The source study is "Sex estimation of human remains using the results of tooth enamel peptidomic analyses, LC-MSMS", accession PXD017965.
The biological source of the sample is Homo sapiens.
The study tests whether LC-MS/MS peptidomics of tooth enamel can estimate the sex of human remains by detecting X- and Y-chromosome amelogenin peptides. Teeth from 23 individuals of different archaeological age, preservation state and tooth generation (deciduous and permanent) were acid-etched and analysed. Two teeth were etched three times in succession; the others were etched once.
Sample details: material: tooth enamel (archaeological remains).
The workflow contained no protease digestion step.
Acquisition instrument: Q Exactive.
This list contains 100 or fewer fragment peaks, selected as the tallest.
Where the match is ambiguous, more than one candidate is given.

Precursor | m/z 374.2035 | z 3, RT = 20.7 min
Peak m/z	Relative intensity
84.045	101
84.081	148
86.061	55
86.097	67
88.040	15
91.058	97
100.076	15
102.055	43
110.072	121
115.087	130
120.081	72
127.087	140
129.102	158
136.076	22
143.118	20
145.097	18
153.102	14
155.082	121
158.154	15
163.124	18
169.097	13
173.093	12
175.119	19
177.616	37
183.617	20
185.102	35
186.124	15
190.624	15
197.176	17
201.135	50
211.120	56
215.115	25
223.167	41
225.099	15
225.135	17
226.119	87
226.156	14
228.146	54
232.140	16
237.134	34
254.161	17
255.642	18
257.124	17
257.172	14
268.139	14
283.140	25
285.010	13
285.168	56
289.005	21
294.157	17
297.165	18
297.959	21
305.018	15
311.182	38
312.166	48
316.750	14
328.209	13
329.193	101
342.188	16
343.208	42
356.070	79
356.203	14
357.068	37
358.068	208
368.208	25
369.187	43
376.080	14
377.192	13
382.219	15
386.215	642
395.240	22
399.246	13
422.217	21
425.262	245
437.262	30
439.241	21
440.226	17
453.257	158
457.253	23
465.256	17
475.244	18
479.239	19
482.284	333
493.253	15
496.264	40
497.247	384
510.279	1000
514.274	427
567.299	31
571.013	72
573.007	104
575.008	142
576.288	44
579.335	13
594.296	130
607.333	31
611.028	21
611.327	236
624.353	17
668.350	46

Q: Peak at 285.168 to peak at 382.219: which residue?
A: Here the gap is 97.051, a match for proline (P) with its residue mass of 97.053.

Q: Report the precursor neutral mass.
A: The m/z less the proton mass (1.00728), all multiplied by 3, is 1119.589 Da.

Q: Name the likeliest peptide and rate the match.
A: ARGPAGPQGPRG
Assignment confidence: secure

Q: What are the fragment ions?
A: 84.045 immonium Q-NH3, 127.087 int(GP-CO), 155.082 int(GP), 169.097 int(PA), 211.120 b(2)-NH3, 215.115 y(2)-NH3, 226.119 int(PQ), 228.146 b(2), 232.140 y(2), 254.161 int(PR), 255.642 b(6)++, 257.172 a(3), 268.139 b(3)-NH3, 283.140 int(GPQ), 285.168 b(3), 311.182 y(3)-H2O, 312.166 y(3)-NH3, 329.193 y(3), 368.208 y(4)-H2O, 369.187 y(4)-NH3, 382.219 b(4), 386.215 y(4), 425.262 a(5), 439.241 int(QGPR), 453.257 b(5), 482.284 a(6), 493.253 b(6)-NH3, 497.247 y(5)-NH3, 510.279 b(6), 514.274 y(5), 579.335 a(7), 594.296 y(6)-NH3, 607.333 b(7), 611.327 y(6), 668.350 y(7)

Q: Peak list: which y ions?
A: y2, y3, y4, y5, y6 and y7.

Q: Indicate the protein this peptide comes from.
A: Collagen alpha-1(I) chain (COL1A1, P02452), residues 1083 to 1094.